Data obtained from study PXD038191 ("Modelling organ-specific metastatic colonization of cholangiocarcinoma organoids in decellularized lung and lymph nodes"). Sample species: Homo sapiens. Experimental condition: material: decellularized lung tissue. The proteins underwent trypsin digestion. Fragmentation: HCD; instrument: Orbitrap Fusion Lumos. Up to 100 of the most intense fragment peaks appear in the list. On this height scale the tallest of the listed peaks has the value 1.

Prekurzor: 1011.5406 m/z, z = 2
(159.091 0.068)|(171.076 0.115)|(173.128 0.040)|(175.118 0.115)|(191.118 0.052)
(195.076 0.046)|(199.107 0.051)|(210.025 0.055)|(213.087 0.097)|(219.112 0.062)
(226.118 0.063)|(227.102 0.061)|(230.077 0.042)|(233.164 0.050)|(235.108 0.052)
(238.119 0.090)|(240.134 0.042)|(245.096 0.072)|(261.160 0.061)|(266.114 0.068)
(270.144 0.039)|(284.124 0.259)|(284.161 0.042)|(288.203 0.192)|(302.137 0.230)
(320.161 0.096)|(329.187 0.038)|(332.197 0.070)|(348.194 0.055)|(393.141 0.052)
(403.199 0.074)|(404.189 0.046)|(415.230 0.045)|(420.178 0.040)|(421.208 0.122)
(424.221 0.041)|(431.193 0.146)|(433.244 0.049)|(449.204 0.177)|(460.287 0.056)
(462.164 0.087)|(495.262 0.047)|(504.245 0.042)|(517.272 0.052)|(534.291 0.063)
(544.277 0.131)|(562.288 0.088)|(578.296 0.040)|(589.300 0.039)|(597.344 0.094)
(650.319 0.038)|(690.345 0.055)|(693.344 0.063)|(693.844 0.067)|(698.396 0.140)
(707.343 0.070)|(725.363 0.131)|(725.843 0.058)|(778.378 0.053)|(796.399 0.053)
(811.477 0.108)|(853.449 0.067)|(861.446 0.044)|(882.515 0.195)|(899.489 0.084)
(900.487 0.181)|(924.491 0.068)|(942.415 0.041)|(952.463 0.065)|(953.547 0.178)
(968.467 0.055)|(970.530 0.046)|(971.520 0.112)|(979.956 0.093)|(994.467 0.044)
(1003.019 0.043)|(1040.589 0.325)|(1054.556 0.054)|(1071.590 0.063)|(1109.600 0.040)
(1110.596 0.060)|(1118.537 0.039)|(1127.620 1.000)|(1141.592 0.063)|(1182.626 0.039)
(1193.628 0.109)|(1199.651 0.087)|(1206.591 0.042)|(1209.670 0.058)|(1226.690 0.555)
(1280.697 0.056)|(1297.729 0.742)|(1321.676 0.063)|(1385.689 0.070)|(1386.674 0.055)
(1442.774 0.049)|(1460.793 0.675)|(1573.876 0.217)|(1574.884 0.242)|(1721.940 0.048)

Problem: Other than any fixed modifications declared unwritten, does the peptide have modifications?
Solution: No modification to report.

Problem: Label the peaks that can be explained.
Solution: y1 = 175.118; AF-CO internal = 191.118; b2-H2O = 213.087; AF internal = 219.112; FL-CO internal = 233.164; YA internal = 235.108; FL internal = 261.160; b3-H2O = 284.124; b3 = 302.137; TAF internal = 320.161; AFL internal = 332.197; LYA internal = 348.194; a4 = 421.208; b4-H2O = 431.193; TAFL internal = 433.244; b4 = 449.204; y4 = 460.287; AFLY internal = 495.262; a5 = 534.291; b5-H2O = 544.277; b5 = 562.288; y5 = 597.344; y6 = 698.396; b6-H2O = 707.343; b6 = 725.363; b7-H2O = 778.378; b7 = 796.399; y7 = 811.477; y8 = 882.515; b18(2+) = 924.491; y9 = 953.547; precursor-NH3(2+) = 1003.019; y10 = 1040.589; y11-H2O = 1109.600; y11-NH3 = 1110.596; y11 = 1127.620; y12-NH3 = 1209.670; y12 = 1226.690; y13-NH3 = 1280.697; y13 = 1297.729; y14-H2O = 1442.774; y14 = 1460.793; y15 = 1573.876; y15 isotope = 1574.884

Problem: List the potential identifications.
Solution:
1) ETAFLYAVSSAALTHTLAR | 0.99

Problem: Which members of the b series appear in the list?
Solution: b3, b4, b5, b6, b7 and b18.

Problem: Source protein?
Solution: Protein Wnt-9b (WNT9B, O14905), residues 115 to 133.

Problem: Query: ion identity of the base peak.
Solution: The peak at m/z 1127.620 is y11: the last 11 residues (SSAALTHTLAR), charge 1+.

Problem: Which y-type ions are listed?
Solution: y1, y4, y5, y6, y7, y8, y9, y10, y11, y12, y13, y14 and y15.